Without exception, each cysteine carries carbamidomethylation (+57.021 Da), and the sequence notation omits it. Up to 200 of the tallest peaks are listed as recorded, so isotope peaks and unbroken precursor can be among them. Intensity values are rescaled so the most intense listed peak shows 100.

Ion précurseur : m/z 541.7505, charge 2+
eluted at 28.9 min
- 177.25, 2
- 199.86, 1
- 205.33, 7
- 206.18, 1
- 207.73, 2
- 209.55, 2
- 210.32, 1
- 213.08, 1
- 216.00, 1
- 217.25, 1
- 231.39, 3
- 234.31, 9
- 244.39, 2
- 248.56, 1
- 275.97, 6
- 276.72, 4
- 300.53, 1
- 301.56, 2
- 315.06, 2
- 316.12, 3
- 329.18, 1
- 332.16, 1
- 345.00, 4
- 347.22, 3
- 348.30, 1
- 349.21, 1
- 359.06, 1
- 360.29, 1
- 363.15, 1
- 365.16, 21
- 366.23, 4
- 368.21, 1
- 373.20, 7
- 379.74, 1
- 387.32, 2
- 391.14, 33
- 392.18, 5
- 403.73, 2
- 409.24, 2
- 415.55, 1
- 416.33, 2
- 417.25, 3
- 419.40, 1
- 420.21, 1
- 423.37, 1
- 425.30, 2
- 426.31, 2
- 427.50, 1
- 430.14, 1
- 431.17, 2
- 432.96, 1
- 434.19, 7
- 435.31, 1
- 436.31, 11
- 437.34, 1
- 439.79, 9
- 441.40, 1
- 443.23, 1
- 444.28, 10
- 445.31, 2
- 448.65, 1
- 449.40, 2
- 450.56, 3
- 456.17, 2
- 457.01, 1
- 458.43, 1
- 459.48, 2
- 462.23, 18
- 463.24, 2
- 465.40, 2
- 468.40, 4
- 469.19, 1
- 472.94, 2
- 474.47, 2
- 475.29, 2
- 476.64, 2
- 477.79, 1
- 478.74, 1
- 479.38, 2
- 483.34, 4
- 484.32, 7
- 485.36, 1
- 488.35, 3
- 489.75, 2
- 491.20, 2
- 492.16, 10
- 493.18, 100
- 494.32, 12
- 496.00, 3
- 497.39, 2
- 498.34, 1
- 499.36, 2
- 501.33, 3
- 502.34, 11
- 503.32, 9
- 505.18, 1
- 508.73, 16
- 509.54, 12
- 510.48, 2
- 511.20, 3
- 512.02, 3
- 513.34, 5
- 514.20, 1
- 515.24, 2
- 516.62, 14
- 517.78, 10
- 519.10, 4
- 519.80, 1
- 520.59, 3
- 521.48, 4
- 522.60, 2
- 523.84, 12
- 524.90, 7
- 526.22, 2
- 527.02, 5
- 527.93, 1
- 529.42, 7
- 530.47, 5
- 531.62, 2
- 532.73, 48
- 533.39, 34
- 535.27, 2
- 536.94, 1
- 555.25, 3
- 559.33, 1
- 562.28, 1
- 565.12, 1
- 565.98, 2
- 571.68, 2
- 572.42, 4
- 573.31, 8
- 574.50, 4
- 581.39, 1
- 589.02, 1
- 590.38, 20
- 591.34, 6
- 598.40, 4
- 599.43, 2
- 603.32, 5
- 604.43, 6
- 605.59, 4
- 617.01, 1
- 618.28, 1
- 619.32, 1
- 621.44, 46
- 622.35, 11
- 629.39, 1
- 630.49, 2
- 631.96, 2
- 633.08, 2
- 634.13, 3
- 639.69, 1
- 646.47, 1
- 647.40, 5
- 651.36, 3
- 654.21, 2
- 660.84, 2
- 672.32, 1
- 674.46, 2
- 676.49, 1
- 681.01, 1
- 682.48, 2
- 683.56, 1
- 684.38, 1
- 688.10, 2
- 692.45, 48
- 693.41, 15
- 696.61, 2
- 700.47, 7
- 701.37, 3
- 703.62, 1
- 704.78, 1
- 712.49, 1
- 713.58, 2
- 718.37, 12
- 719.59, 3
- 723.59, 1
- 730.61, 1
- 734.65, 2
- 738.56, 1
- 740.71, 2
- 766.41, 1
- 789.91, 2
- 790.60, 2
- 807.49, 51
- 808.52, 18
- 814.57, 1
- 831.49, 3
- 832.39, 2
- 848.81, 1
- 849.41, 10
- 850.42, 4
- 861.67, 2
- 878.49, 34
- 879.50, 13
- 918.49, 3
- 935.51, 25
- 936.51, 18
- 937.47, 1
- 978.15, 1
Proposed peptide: FGADAQGAMSK
P(correct): 99%
Mods: none
Calculated monoisotopic mass: 1081.4862 Da
Matched intensity: 60%
Annotated peaks: 493.18 = y5, 807.49 = y8, 532.73 = p-H2O++, 692.45 = y7, 621.44 = y6, 878.49 = y9, 391.14 = b4, 935.51 = y10, 365.16 = y3, 590.38 = b6, 808.52 = y8 13C, 462.23 = b5, 936.51 = b10, 693.41 = y7 13C, 879.50 = y9 13C, 494.32 = y5 13C, 718.37 = b8, 622.35 = y6 13C, 436.31 = y4, 849.41 = b9, 444.28 = b5-H2O, 439.79 = y9++, 234.31 = y2, 573.31 = b6-NH3, 373.20 = b4-H2O, 700.47 = b8-H2O, 591.34 = b6 13C, 392.18 = b4 13C, 603.32 = y6-H2O, 647.40 = b7, 574.50 = b6-NH3 13C, 572.42 = b6-H2O, 366.23 = y3 13C, 850.42 = b9 13C, 831.49 = b9-H2O, 475.29 = y5-H2O, 463.24 = b5 13C, 445.31 = b5-H2O 13C, 674.46 = y7-H2O, 437.34 = y4 13C, 937.47 = b10 13C

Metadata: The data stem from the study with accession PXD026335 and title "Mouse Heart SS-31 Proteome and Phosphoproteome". Species of origin: Mus musculus. Conditions of this sample: material: heart; extract: phosphopeptide enrichment (Fe-IMAC); method: LTQ Orbitrap Velos, CID ion trap MS/MS. Proteolytic enzyme: trypsin. Which fragmentation method? CID. Low-resolution MS/MS; allow 0.5 m/z on fragment masses.